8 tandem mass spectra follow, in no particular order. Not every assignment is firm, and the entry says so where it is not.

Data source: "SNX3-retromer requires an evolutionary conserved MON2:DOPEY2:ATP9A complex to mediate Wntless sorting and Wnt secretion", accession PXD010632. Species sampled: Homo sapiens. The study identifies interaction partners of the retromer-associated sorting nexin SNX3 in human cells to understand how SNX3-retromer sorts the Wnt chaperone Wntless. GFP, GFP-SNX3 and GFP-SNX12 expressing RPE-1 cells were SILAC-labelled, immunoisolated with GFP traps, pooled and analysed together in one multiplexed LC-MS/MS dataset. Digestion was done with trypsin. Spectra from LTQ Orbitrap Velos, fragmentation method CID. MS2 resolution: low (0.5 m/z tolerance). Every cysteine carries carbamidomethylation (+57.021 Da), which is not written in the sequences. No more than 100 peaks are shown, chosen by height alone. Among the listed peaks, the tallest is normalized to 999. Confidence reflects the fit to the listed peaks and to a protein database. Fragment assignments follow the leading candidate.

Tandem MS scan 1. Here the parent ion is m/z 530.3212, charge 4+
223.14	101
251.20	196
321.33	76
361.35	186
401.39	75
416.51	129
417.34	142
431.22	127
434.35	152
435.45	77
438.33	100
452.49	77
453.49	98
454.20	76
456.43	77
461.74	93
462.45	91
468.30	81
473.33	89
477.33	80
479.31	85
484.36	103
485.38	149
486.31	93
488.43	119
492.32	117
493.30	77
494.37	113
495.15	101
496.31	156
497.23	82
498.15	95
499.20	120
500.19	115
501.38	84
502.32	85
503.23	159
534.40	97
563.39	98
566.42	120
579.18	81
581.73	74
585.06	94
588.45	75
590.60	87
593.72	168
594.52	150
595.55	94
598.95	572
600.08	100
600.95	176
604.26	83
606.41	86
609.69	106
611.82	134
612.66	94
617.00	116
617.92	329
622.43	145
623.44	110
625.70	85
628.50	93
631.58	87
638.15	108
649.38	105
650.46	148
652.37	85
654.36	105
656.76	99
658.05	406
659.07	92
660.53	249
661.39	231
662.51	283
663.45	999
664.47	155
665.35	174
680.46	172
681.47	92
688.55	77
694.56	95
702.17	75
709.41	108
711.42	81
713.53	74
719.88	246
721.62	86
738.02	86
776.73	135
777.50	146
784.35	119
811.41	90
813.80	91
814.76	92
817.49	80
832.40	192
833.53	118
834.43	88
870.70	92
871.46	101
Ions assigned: 321.33 = y3 +LGK[+4.0251], 434.35 = y4 +L, 566.42 = y5 +K[+4.0251], 680.46 = y6 +N, 870.70 = y15^2+, 251.20 = b2 +HL, 492.32 = b4 +QL, 563.39 = b5 +A, 534.40 = b9^2+, 598.95 = b10^2+ +E, 663.45 = b11^2+ +E, 719.88 = b12^2+ +L, 223.14 = a2, 681.47 = y6 iso1
Suggested sequence: HLQLAIR[+6.0201]NDEELNK[+4.0251]LLGK[+4.0251]
Chance of being right: 99%
Elemental formula: C86[13C]6H150[2H]8N28O28 | Monoisotopic mass: 2117.2504 Da | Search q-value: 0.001

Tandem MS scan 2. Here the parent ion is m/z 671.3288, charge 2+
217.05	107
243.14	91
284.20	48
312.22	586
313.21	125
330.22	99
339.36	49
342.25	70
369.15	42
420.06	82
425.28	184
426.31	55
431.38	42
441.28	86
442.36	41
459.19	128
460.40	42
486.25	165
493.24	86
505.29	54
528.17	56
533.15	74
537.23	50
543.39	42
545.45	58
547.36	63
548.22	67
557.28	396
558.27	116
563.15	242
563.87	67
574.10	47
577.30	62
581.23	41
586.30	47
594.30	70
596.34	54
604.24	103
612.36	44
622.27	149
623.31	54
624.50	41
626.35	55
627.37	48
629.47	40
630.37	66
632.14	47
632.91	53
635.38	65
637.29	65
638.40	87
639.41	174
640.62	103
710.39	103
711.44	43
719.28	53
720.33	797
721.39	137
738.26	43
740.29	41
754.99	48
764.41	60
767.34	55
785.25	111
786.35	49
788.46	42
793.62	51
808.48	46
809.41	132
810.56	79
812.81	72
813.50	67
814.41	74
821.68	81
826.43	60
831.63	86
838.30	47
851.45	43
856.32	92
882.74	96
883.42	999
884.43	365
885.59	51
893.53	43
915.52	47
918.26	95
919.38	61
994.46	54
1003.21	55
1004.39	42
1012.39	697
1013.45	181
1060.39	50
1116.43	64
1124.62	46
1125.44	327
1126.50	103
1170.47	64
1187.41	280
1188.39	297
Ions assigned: 486.25 = y4, 557.28 = y5 +A, 720.33 = y6 +Y, 883.42 = y7 +Y, 1012.39 = y8 +E, 1125.44 = y9 +I, 563.15 = y9^2+, 217.05 = b2 +SE, 330.22 = b3 +I, 459.19 = b4 +E, 622.27 = b5 +Y, 785.25 = b6 +Y, 856.32 = b7 +A, 1116.43 = b9 +M[+15.9949]L, 1187.41 = b10 +A, 994.46 = y8-H2O, 312.22 = b3-H2O, 441.28 = b4-H2O, 604.24 = b5-H2O, 767.34 = b6-H2O, 838.30 = b7-H2O, 558.27 = y5 iso1, 623.31 = b5 iso1, 721.39 = y6 iso1, 786.35 = b6 iso1, 884.43 = y7 iso1, 1013.45 = y8 iso1, 1126.50 = y9 iso1
Suggested sequence: SEIEYYAM[+15.9949]LAK[+8.0142]
Chance of being right: 99%
Elemental formula: C54[13C]6H92N10[15N]2O20S | Monoisotopic mass: 1340.6414 Da | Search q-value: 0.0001 | Source protein: Large ribosomal subunit protein eL30 (RPL30, P62888) | Species: Homo sapiens

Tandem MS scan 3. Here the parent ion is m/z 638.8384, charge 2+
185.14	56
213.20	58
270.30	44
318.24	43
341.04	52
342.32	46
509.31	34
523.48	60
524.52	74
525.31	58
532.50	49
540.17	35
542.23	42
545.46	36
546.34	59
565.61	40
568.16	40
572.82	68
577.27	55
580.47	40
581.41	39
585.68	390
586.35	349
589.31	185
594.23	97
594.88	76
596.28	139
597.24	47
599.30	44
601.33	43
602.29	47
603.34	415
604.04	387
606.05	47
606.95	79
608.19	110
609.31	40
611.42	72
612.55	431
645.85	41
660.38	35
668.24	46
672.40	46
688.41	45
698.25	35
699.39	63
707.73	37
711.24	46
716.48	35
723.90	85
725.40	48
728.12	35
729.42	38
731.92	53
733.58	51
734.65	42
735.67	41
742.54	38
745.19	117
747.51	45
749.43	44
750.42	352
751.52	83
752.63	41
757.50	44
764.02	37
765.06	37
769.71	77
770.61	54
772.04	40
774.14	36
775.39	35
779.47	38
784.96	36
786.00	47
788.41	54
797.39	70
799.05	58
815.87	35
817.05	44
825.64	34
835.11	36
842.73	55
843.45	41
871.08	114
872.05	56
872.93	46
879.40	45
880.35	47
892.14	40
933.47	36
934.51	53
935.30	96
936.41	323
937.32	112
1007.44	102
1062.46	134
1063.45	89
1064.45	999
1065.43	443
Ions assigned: 318.24 = y2 +YK[+8.0142], 546.34 = y4 +EV, 603.34 = y5 +G, 750.42 = y6 +F, 879.40 = y7 +E, 936.41 = y8 +G, 1007.44 = y9 +A, 1064.45 = y10 +G, 589.31 = y11^2+ +I, 213.20 = b2 +VI, 509.31 = b6-H2O, 185.14 = a2, 751.52 = y6 iso1, 937.32 = y8 iso1, 1065.43 = y10 iso1
Suggested sequence: VIGAGEFGEVYK[+8.0142]
Chance of being right: 99%
Elemental formula: C53[13C]6H89N11[15N]2O18 | Monoisotopic mass: 1275.6591 Da | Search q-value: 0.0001

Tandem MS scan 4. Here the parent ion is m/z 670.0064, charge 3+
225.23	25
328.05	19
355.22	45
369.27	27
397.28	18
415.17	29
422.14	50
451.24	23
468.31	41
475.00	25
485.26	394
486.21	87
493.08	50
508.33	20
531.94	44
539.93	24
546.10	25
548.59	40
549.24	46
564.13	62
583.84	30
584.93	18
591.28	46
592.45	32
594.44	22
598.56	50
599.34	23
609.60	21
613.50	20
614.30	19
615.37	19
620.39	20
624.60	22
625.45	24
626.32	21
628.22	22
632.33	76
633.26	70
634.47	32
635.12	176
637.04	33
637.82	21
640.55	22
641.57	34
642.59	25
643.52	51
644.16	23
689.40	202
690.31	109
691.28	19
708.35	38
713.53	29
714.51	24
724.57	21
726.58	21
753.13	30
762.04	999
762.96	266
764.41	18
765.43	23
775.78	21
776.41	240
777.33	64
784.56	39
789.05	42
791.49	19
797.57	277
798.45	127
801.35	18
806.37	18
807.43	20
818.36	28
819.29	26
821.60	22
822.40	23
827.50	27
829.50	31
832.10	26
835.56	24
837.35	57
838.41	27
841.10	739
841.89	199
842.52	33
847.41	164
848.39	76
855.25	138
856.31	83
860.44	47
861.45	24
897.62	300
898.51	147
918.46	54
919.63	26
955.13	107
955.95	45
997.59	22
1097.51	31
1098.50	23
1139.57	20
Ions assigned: 591.28 = y4, 860.44 = y7 +GPD, 997.59 = y8 +H, 762.04 = y13^2+, 841.10 = y15^2+ +SA, 897.62 = y16^2+ +I, 955.13 = y17^2+ +D, 415.17 = b4, 689.40 = y5-NH3, 797.57 = y14^2+ or b8, 690.31 = y5-NH3 iso1, 861.45 = y7 iso1
Suggested sequence: VDISAPDVDVHGPDWHLK[+8.0142]
Chance of being right: 99%
Elemental formula: C84[13C]6H134N22[15N]2O28 | Monoisotopic mass: 2006.9941 Da | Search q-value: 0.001 | Source protein: Neuroblast differentiation-associated protein AHNAK (AHNAK, Q09666) | Species: Homo sapiens

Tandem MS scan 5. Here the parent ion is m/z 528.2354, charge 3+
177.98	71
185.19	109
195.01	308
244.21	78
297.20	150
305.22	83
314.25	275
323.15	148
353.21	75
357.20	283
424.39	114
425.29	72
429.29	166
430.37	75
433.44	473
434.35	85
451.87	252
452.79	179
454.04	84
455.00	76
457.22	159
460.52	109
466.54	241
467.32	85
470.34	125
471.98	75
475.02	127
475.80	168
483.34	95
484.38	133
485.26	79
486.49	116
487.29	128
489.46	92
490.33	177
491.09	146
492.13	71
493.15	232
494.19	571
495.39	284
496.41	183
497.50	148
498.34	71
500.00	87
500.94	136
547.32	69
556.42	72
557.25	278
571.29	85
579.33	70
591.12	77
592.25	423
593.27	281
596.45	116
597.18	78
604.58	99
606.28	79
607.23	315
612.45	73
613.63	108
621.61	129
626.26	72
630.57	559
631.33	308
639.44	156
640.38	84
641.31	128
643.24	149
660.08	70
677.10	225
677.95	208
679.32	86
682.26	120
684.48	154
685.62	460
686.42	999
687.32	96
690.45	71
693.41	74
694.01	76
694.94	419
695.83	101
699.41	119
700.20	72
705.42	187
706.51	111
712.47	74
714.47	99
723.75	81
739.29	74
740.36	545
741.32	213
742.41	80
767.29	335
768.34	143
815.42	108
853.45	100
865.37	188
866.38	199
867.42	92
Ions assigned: 185.19 = y1 +R[+10.0083], 357.20 = y3 +GD, 494.19 = y4 +H, 607.23 = y5 +L, 767.29 = y6 +C, 866.38 = y7 +V, 433.44 = y7^2+, 630.57 = y10^2+ +FSC, 694.94 = y11^2+ +Q, 195.01 = b2 +GH, 323.15 = b3 +Q, 613.63 = b10^2+, 557.25 = b5 or y9^2+, 768.34 = y6 iso1, 867.42 = y7 iso1
Suggested sequence: GHQFSCVCLHGDR[+10.0083]
Chance of being right: 99%
Elemental formula: C58[13C]6H97N19[15N]4O20S2 | Monoisotopic mass: 1581.6804 Da | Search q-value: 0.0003 | Source protein: ATP-dependent RNA helicase DDX1 (DDX1, Q92499) | Species: Homo sapiens

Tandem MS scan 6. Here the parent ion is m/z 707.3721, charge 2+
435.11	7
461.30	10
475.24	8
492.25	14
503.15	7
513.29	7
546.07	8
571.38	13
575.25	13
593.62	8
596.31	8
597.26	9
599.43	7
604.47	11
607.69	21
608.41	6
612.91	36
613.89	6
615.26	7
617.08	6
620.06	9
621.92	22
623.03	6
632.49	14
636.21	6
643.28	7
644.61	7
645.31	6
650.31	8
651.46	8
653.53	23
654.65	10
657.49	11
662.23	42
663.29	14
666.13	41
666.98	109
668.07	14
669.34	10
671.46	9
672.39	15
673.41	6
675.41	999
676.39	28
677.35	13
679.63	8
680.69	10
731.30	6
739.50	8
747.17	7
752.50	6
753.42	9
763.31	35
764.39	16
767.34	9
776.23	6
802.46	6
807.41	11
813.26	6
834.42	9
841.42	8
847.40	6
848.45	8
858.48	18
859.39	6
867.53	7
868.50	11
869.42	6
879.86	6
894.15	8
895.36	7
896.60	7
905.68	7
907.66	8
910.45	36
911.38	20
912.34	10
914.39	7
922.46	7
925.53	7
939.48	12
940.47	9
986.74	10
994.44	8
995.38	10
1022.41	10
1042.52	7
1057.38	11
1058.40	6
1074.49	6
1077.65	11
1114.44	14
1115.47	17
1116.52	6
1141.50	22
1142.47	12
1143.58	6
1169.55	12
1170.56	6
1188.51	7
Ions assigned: no ion series assigned
Suggested sequence: R[+6.0201]ISEQFTAM[+15.9949]FR[+6.0201]
Chance of being right: 40%

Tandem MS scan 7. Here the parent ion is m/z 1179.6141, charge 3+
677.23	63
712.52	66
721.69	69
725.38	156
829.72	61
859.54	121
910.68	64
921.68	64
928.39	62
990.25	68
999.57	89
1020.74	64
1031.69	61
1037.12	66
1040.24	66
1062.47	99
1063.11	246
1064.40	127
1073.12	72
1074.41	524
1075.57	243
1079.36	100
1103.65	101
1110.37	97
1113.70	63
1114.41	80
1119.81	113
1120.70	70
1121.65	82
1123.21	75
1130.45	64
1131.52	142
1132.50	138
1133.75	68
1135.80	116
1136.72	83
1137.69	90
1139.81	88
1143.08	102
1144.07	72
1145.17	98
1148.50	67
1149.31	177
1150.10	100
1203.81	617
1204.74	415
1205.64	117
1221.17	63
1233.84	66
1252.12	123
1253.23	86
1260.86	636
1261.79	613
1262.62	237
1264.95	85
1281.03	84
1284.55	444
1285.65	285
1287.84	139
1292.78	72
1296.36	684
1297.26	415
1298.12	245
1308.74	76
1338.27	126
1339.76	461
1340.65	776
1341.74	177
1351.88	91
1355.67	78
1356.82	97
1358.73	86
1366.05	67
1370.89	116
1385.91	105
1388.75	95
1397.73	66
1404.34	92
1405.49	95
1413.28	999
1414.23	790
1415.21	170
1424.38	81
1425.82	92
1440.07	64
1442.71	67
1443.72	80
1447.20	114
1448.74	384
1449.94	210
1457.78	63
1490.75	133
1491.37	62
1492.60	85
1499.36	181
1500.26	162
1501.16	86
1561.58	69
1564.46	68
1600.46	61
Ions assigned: 725.38 = y6, 1074.41 = y9 +PHD, 1284.55 = y11 +PI, 1355.67 = y12 +A, 1442.71 = y13 +S, 1062.47 = y20^2+, 1119.81 = y21^2+ +N, 1203.81 = y23^2+ +PA, 1260.86 = y24^2+ +N, 1296.36 = y25^2+ +A, 1339.76 = y26^2+ +S, 1413.28 = y27^2+ +F, 1448.74 = y28^2+ +A, 1499.36 = y29^2+ +T, 859.54 = b8, 1131.52 = b11 +SAN, 928.39 = b9-H2O, 1114.41 = b11-NH3, 1492.60 = b15-H2O or b30^2+, 1075.57 = y9 iso1, 1285.65 = y11 iso1
Suggested sequence: VIQAQTAFSANPANPAILSEASAPIPHDGNLYPR[+6.0201]
Chance of being right: 90%
Elemental formula: C151[13C]6H244N44O49 | Monoisotopic mass: 3535.8155 Da | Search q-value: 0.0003 | Source protein: Syntenin-1 (SDCBP, O00560) | Species: Homo sapiens

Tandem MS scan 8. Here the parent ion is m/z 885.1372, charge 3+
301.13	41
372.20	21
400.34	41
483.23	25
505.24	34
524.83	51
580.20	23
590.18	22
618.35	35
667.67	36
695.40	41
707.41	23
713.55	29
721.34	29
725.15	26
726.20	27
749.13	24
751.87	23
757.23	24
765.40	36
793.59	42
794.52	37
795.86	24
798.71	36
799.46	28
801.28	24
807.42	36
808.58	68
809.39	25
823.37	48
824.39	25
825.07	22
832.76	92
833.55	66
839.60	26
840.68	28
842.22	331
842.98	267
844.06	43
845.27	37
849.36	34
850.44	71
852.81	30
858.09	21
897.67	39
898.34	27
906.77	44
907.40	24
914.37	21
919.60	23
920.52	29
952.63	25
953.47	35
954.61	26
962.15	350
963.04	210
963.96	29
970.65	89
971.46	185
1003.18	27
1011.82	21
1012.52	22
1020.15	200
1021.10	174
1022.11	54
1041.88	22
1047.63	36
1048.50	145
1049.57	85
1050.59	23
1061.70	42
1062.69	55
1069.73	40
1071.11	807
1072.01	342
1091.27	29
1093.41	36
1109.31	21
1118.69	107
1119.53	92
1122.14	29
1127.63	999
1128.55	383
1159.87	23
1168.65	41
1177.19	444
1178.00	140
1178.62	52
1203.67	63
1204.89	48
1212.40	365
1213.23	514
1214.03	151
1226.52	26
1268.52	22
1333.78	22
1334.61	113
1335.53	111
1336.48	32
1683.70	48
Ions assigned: 505.24 = y4, 618.35 = y5 +I, 765.40 = y6 +F, 1048.50 = y8 +PW, 1334.61 = y11 +GTQ, 1683.70 = y14 +PHD, 842.22 = y14^2+, 971.46 = y16^2+ +QE, 1020.15 = y17^2+ +V, 1071.11 = y18^2+ +T, 1127.63 = y19^2+ +L, 1177.19 = y20^2+ +V, 1212.40 = y21^2+ +A, 301.13 = b3 +TQA, 962.15 = y16-H2O^2+, 695.40 = b7-H2O, 823.37 = b8-H2O, 1118.69 = b20^2+ or y19-H2O^2+, 1049.57 = y8 iso1, 1335.53 = y11 iso1
Suggested sequence: TQAVLTVQEPHDGTQPWFISK[+8.0142]PR[+10.0083]
Chance of being right: 99%
Elemental formula: C107[13C]12H183N27[15N]6O35 | Monoisotopic mass: 2652.3779 Da | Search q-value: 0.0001 | Source protein: Myosin light chain kinase, smooth muscle (MYLK, Q15746) | Species: Homo sapiens